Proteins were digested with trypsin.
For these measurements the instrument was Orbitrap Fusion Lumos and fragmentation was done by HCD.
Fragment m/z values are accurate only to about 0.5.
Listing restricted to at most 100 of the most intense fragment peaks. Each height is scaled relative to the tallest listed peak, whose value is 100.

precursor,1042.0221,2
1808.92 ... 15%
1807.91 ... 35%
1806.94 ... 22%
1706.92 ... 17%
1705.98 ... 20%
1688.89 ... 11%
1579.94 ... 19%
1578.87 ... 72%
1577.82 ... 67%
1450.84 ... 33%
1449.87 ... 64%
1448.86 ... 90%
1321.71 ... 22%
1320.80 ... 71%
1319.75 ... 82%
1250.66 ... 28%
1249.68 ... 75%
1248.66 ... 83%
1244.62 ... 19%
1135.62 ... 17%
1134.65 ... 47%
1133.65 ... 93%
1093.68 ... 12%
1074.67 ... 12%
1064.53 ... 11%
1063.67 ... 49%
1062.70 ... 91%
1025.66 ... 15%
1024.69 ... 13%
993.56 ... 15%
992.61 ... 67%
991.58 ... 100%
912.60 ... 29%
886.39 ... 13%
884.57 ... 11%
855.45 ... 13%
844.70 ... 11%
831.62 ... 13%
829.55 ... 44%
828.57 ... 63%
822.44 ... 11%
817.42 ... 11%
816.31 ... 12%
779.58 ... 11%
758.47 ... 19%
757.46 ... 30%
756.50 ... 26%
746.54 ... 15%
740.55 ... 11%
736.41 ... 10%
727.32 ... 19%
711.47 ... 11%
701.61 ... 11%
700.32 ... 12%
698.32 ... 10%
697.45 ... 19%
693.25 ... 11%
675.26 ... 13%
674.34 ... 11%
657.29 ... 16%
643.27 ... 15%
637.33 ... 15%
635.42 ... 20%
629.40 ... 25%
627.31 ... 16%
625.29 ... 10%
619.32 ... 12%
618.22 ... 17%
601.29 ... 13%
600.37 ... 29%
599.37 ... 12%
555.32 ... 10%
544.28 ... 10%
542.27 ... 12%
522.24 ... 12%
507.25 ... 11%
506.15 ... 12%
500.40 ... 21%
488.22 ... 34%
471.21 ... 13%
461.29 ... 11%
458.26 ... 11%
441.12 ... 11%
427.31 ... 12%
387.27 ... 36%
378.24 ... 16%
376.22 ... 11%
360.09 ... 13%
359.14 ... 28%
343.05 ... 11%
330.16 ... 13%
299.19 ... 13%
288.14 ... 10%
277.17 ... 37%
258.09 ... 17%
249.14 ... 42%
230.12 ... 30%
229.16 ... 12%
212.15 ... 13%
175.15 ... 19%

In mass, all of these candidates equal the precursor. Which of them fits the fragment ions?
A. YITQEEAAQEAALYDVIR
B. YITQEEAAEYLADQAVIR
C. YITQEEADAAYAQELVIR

C; YITQEEADAAYAQELVIR. For the b and y ions, the match counts are 14 for A, 16 for B and 21 for C.

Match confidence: high, 99%
Explained peaks: y1 at 175.15, a2 at 249.14, b2 at 277.17, y2 at 288.14, b3 at 378.24, y3 at 387.27, b4-H2O at 488.22, y4 at 500.40, b4 at 506.15, b5-NH3 at 618.22, y5 at 629.40, b5 at 635.42, a6 at 736.41, y6 at 757.46, y6 13C at 758.47, y7 at 828.57, y8 at 991.58, y8 13C at 992.61, y9 at 1062.70, y9 13C at 1063.67, y10 at 1133.65, y10 13C at 1134.65, y11 at 1248.66, y11 13C at 1249.68, y12 at 1319.75, y12 13C at 1320.80, y13 at 1448.86, y13 13C at 1449.87, y14 at 1577.82, y14 13C at 1578.87, y15 at 1705.98, y15 13C at 1706.92, y16 at 1806.94